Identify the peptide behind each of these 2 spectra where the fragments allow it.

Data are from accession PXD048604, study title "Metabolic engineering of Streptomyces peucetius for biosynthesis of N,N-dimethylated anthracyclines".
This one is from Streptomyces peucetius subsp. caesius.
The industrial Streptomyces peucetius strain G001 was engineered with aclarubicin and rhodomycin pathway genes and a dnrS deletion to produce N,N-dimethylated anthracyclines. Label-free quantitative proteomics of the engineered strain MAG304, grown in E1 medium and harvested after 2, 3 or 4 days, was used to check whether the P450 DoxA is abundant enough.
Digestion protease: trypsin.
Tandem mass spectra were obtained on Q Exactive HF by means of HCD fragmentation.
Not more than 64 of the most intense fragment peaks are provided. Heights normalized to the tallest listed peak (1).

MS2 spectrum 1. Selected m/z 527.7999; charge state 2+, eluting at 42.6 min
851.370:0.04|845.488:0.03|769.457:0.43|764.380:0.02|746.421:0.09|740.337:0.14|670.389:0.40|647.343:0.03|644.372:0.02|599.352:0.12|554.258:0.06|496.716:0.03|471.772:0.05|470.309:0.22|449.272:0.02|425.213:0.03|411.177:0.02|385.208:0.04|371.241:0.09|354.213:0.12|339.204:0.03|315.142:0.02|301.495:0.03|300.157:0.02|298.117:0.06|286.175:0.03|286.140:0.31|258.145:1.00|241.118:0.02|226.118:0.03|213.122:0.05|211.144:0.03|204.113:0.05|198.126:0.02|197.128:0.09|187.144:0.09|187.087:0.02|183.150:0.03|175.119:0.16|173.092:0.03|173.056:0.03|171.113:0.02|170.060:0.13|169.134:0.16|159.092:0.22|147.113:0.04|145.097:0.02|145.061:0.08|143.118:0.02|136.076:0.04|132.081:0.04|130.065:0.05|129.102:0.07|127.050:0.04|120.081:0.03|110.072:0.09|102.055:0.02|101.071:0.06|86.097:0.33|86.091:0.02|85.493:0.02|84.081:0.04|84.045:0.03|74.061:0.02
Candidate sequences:
1. (cam)-DLVAEVPVR - more likely than not, 75%
2. D(cam)LVAEVPVR - less likely, 10%
Localization is not certain.
Identified fragments for the leading candidate:
851.370:0.04 unassigned|845.488:0.03 unassigned|769.457:0.43 y7|764.380:0.02 unassigned|746.421:0.09 unassigned|740.337:0.14 unassigned|670.389:0.40 y6|647.343:0.03 unassigned|644.372:0.02 unassigned|599.352:0.12 y5|554.258:0.06 unassigned|496.716:0.03 unassigned|471.772:0.05 unassigned|470.309:0.22 y4|449.272:0.02 unassigned|425.213:0.03 unassigned|411.177:0.02 unassigned|385.208:0.04 b3|371.241:0.09 y3|354.213:0.12 y3-17|339.204:0.03 unassigned|315.142:0.02 unassigned|301.495:0.03 unassigned|300.157:0.02 int VAE|298.117:0.06 unassigned|286.175:0.03 unassigned|286.140:0.31 b2|258.145:1.00 a2|241.118:0.02 unassigned|226.118:0.03 unassigned|213.122:0.05 unassigned|211.144:0.03 unassigned|204.113:0.05 unassigned|198.126:0.02 unassigned|197.128:0.09 int VP|187.144:0.09 unassigned|187.087:0.02 unassigned|183.150:0.03 unassigned|175.119:0.16 y1|173.092:0.03 unassigned|173.056:0.03 b1|171.113:0.02 int VA|170.060:0.13 unassigned|169.134:0.16 int VP-28|159.092:0.22 unassigned|147.113:0.04 unassigned|145.097:0.02 unassigned|145.061:0.08 a1|143.118:0.02 int VA-28|136.076:0.04 unassigned|132.081:0.04 unassigned|130.065:0.05 unassigned|129.102:0.07 unassigned|127.050:0.04 unassigned|120.081:0.03 unassigned|110.072:0.09 unassigned|102.055:0.02 Imm-E|101.071:0.06 unassigned|86.097:0.33 Imm-L/I|86.091:0.02 unassigned|85.493:0.02 unassigned|84.081:0.04 unassigned|84.045:0.03 Imm-E-18|74.061:0.02 unassigned

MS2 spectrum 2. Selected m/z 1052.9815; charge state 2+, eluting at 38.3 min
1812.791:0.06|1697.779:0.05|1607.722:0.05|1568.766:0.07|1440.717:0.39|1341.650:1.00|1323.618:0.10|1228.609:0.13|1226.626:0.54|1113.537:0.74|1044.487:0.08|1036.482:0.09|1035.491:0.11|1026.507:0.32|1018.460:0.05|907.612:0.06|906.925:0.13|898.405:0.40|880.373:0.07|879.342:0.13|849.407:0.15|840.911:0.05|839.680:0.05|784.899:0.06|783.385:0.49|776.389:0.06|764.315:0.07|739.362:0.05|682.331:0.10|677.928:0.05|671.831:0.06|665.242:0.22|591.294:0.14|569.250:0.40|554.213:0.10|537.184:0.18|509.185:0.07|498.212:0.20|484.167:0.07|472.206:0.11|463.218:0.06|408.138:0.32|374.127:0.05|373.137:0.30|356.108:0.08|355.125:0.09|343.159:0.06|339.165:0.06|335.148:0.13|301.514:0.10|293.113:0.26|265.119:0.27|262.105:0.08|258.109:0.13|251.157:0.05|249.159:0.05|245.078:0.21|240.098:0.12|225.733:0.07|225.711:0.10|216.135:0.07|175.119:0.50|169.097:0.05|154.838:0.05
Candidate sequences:
1. YEDEQVDLSKDTIAYC(cam)R - almost certain, 99%
Chemical formula: C89H137N23O34S | Precursor error: +3.1 ppm | Matched intensity: 81% | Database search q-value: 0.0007 | Residues the ladder does not order: Y1-E2
Identified fragments:
1812.791:0.06 unassigned|1697.779:0.05 unassigned|1607.722:0.05 b14|1568.766:0.07 y13|1440.717:0.39 y12|1341.650:1.00 y11|1323.618:0.10 y11-18|1228.609:0.13 unassigned|1226.626:0.54 y10|1113.537:0.74 y9|1044.487:0.08 unassigned|1036.482:0.09 unassigned|1035.491:0.11 unassigned|1026.507:0.32 y8|1018.460:0.05 unassigned|907.612:0.06 unassigned|906.925:0.13 y15^2+|898.405:0.40 y7|880.373:0.07 unassigned|879.342:0.13 b7|849.407:0.15 y14^2+|840.911:0.05 y14-17^2+|839.680:0.05 unassigned|784.899:0.06 y13^2+|783.385:0.49 y6|776.389:0.06 y13-17^2+|764.315:0.07 b6|739.362:0.05 unassigned|682.331:0.10 y5|677.928:0.05 unassigned|671.831:0.06 unassigned|665.242:0.22 b5|591.294:0.14 unassigned|569.250:0.40 y4|554.213:0.10 unassigned|537.184:0.18 b4|509.185:0.07 a4|498.212:0.20 y3|484.167:0.07 unassigned|472.206:0.11 int DEQV|463.218:0.06 unassigned|408.138:0.32 b3|374.127:0.05 unassigned|373.137:0.30 int DEQ|356.108:0.08 unassigned|355.125:0.09 int DEQ-18|343.159:0.06 int QVD|339.165:0.06 unassigned|335.148:0.13 y2|301.514:0.10 unassigned|293.113:0.26 b2|265.119:0.27 a2|262.105:0.08 unassigned|258.109:0.13 int EQ|251.157:0.05 unassigned|249.159:0.05 unassigned|245.078:0.21 int ED|240.098:0.12 int EQ-18|225.733:0.07 unassigned|225.711:0.10 unassigned|216.135:0.07 int SK|175.119:0.50 y1|169.097:0.05 unassigned|154.838:0.05 unassigned